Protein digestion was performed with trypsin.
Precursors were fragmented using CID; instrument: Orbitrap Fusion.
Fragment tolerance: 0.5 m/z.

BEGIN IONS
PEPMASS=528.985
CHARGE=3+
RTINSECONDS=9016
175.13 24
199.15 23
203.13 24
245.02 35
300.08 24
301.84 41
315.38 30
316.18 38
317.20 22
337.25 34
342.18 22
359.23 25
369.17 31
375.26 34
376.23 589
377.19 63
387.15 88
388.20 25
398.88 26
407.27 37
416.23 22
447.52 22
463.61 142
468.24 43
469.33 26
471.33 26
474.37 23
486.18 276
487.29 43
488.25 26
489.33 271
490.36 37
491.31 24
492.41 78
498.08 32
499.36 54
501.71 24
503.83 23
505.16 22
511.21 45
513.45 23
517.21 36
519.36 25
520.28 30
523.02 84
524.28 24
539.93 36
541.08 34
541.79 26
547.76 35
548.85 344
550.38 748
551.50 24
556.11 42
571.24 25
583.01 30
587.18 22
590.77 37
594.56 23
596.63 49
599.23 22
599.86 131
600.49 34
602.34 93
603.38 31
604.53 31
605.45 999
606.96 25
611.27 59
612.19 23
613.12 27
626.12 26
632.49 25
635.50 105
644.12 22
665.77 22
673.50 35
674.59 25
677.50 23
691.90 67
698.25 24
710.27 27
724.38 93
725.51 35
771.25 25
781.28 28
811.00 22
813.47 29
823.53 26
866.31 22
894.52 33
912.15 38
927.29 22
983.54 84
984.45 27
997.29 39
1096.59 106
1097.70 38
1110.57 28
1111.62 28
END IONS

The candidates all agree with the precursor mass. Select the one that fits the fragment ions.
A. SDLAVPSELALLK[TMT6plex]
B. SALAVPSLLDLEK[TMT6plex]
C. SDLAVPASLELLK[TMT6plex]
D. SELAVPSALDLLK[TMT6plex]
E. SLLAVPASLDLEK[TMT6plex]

A fits best. Matches among the b and y ions: 20 for A, 4 for B, 17 for C, 9 for D and 4 for E.

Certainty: confident, 99%
Ion assignments: 605.45 b12++, 550.38 y8++, 376.23 y1, 548.85 b11++, 486.18 b5, 489.33 y2, 599.86 y9++, 1096.59 b11, 635.50 y10++, 602.34 y3, 387.15 b4, 523.02 p-H2O+++, 983.54 b10, 691.90 y11++, 377.19 y1 iso1, 487.29 b5 iso1, 468.24 b5-H2O, 316.18 b3, 1097.70 b11 iso1, 490.36 y2 iso1, 673.50 y4, 369.17 b4-H2O, 603.38 y3 iso1, 984.45 b10 iso1, 471.33 y2-H2O, 388.20 b4 iso1, 203.13 b2